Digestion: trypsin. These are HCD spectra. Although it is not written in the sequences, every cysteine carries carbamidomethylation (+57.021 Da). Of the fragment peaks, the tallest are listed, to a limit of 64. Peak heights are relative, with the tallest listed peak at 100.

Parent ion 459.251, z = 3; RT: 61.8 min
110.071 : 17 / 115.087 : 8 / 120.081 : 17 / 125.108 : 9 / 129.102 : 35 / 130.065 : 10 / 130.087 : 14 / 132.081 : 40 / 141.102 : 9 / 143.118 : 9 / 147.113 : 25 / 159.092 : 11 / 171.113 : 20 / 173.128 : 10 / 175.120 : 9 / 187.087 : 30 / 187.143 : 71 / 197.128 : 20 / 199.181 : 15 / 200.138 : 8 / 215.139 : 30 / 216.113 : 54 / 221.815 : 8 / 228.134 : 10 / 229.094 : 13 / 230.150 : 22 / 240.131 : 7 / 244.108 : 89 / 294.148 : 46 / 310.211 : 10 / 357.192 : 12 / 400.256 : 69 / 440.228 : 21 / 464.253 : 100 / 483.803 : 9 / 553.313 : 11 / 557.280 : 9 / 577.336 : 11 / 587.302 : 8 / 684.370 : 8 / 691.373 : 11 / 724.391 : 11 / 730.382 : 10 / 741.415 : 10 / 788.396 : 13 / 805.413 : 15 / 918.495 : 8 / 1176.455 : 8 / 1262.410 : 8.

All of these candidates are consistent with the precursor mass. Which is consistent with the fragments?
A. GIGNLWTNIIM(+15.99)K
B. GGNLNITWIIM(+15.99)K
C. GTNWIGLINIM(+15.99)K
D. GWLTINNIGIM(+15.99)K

Choice D (GWLTINNIGIM(+15.99)K).

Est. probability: 99%
Fragment assignments: y4 = 464.253 | b2 = 244.108 | internal LT-CO = 187.143 | y4-CH4SO = 400.256 | a2 = 216.113 | y2 = 294.148 | y1-H2O = 129.102 | internal LT = 215.139 | y1 = 147.113 | y2-CH4SO = 230.150 | b4-H2O = 440.228 | internal LT-H2O = 197.128 | internal IG = 171.113 | y7 = 805.413 | y1-NH3 = 130.087 | y7-NH3 = 788.396 | internal NN = 229.094 | b3 = 357.192 | y5 = 577.336 | b5-H2O = 553.313 | y6 = 691.373 | immonium W = 159.092 | internal IN = 228.134 | internal IG-CO = 143.118 | y8 = 918.495 | internal IN-CO = 200.138